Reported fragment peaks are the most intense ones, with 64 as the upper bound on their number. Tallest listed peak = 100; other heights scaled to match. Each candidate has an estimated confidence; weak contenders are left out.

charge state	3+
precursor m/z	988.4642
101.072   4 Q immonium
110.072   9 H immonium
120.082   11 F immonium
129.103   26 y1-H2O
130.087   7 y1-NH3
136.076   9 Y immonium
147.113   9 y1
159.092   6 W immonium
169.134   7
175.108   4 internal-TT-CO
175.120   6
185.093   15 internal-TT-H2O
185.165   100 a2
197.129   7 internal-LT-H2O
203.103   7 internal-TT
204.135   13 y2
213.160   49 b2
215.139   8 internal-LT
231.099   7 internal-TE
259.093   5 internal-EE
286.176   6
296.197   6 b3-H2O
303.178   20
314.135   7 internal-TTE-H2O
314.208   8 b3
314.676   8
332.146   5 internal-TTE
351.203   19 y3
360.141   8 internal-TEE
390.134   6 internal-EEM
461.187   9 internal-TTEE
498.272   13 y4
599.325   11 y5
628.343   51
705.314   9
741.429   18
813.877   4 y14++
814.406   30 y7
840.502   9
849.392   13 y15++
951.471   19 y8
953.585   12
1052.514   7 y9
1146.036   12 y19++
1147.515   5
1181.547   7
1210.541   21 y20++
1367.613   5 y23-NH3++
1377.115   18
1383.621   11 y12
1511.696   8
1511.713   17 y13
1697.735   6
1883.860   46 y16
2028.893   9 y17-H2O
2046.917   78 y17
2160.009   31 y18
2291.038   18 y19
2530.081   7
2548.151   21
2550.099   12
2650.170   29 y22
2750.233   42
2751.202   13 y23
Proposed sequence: VLTTEEMIYWADKSDETHSQTFFGK - 0.99
Modified residues: none | Formula: C133H195N31O44S | Calculated monoisotopic mass: 2962.3695 Da | Error: +0.4 ppm | Share of listed intensity explained: 73% | Cleavages seen: 19 of 24 | Protein: U-box domain-containing protein (Tb03.25B21.20, Q57XK6) | Location: 16-40 | Taxon: Trypanosoma brucei | Residues whose order the peaks leave open: V1-L2, T4-E5, S14-E16, S19-Q20

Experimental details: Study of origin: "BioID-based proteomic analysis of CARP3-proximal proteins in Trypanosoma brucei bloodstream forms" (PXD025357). Taxonomy: Trypanosoma brucei. Conditions of this sample: material: cells; time: bloodstream form. Digest: trypsin. Recorded on Q Exactive. Peaks come from MaxQuant's processed lists, in which most multiply charged fragments are given as 1+.